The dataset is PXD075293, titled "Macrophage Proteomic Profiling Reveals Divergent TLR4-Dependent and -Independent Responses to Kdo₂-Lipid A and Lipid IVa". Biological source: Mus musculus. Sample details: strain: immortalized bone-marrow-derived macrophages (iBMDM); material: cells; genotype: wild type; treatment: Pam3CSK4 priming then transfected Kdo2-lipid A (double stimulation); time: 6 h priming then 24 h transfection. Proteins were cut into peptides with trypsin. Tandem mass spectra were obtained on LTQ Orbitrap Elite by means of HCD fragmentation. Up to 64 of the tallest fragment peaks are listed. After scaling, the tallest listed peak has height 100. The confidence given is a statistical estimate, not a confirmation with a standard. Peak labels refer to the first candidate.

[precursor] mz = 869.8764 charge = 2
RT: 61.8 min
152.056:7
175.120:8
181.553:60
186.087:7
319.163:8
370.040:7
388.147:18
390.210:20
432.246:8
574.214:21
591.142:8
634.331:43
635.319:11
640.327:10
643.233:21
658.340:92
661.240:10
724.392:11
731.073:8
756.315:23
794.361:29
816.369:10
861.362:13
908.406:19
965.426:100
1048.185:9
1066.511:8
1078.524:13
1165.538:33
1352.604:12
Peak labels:
y_1 +R: 175.120
y_3 +SQ: 390.210
y_5 +PF: 634.331
y_6 +C(cam): 794.361
y_7 +N: 908.406
y_8 +G: 965.426
y_10 +SI: 1165.538
b_2 +(cam)-AG: 186.087
b_4 +SD: 388.147
b_6 +GE: 574.214
b_7 +S: 661.240
b_7-H2O: 643.233
b_8-H2O: 756.315
prec-NH3++: 861.362
Candidate sequences:
#1 (cam)-AGSDGESIGNC(cam)PFSQR [70%]